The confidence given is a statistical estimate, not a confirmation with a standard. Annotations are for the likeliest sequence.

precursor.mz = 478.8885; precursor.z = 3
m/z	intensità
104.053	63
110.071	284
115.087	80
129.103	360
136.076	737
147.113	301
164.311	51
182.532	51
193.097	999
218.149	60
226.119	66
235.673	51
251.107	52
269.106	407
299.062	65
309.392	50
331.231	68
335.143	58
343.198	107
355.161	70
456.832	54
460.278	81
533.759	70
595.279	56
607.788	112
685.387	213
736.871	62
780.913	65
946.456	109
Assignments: 193.097 a2, 136.076 Y immonium, 269.106 internal MH, 129.103 y1-H2O, 147.113 y1, 110.071 H immonium, 685.387 y6, 607.788 y10^2, 946.456 y8, 343.198 y6^2, 460.278 y4, 533.759 y9-NH3^2, 355.161 internal PQE, 331.231 y3, 226.119 internal PQ, 104.053 M immonium, 218.149 y2
Possible sequences:
1) GYMHTC[+57.0215]PQELAK [secure, 99%]
Precursor error: +0.4 ppm | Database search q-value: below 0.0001 | From protein: Mitochondrial cytochrome c oxidase subunit VIc/VIIs domain-containing protein (cox-6c, O76367) | Stretches of unproven order: G1-Y2, M3-H4, T5-C6, P7-Q8

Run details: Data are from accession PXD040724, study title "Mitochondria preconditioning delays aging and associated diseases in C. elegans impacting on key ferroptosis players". The biological source of the sample is Caenorhabditis elegans. Conditions of this sample: material: whole worms; extract: tryptic digest of worm lysate. Cleavage enzyme: trypsin. The experiment used Q Exactive as its mass spectrometer.